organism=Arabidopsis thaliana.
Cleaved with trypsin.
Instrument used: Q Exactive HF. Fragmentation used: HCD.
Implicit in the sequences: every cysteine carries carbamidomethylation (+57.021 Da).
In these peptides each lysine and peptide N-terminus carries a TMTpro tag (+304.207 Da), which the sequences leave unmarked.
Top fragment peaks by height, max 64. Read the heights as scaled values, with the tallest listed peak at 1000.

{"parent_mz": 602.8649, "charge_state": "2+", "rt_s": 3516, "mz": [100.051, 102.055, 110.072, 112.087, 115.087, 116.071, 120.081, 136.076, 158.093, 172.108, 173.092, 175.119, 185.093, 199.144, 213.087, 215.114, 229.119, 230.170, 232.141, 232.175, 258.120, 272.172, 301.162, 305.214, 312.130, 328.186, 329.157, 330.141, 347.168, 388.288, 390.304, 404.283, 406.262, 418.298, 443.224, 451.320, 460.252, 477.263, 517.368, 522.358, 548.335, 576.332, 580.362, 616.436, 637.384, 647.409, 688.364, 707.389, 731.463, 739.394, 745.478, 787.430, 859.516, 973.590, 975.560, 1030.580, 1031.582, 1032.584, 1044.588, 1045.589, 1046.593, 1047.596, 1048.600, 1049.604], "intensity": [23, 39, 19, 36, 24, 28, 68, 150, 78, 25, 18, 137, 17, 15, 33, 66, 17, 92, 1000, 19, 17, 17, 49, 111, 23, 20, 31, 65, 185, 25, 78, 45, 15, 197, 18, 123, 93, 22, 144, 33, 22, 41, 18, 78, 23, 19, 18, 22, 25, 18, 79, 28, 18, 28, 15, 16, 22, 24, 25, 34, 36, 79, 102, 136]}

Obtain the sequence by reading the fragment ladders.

The precursor ion (m/z 602.8649, charge 2+) has a neutral mass of 1203.715 Da.

y ladder, starting at 19.018 for water plus a proton, read from the C-terminus:
y1 175.119: +156.101 = R
y2 232.141: +57.022 = G
y3 347.168: +115.027 = a gap consistent with D
y4 460.252: +113.084 = L/I
y6 688.364: +228.112 = possibly D + L/I, or E + V, or M + P (order not shown)
y7 787.430: +99.066 = V
Taking the last y ion from MH+ leaves 417.29 = L/I with the terminal +304.21

b series, N-terminal residue first, counted from a proton (1.007):
b1 418.298: +417.291 = L/I with the terminal +304.21
b2 517.368: +99.070 = V
b3 616.436: +99.068 = V
b4 745.478: +129.042 = E
b6 973.590: +228.112 = possibly D + L/I, or E + V, or M + P (order not shown)
Difference between MH+ less water and the last b ion: 213.12 = possibly G + R, or N + V (order not shown)

Together the steps give LVVEL<115.027>GR, with each open stretch written as its mass. L stands for leucine or isoleucine, which have the same mass.

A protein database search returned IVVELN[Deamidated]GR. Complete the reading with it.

N[Deamidated] weighs 115.027, for the gap of 115.027.
Its calculated mass is 1203.715 Da, and the precursor gives 1203.715.

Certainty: 0.99
Marked peaks:
mz,ion
102.055,E immonium
112.087,R-NH3 immonium
158.093,y1-NH3
175.119,y1
199.144,internal-VV
215.114,y2-NH3
229.119,internal-VE
232.141,y2
305.214,tag ion
328.186,internal-VVE
329.157,y3-H2O
330.141,y3-NH3
347.168,y3
390.304,a1
418.298,b1
443.224,y4-NH3
460.252,y4
517.368,b2
616.436,b3
688.364,y6
745.478,b4
787.430,y7
973.590,b6